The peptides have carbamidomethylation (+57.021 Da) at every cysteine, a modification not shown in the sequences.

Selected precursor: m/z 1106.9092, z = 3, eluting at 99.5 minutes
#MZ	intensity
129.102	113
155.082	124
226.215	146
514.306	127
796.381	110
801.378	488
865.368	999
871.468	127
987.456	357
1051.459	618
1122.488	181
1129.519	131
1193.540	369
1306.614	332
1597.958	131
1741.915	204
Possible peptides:
#1 GPSEASPGILKPDIIGPGVNILAAWPTSM(ox)DGNK - 60%
Fragment assignments: y1-H2O = 129.102 | b2 = 155.082 | b9 = 796.381 | y8-CH4SO = 801.378 | y8 = 865.368 | y9-CH4SO = 987.456 | y9 = 1051.459 | y10 = 1122.488 | y11 = 1193.540 | y12 = 1306.614

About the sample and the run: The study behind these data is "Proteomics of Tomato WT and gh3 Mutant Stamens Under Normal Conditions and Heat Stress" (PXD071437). Species of origin: Solanum lycopersicum. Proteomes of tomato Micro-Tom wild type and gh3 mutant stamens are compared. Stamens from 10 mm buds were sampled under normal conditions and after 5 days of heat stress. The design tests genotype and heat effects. Proteolytic enzyme: trypsin. For these measurements the instrument was Q Exactive.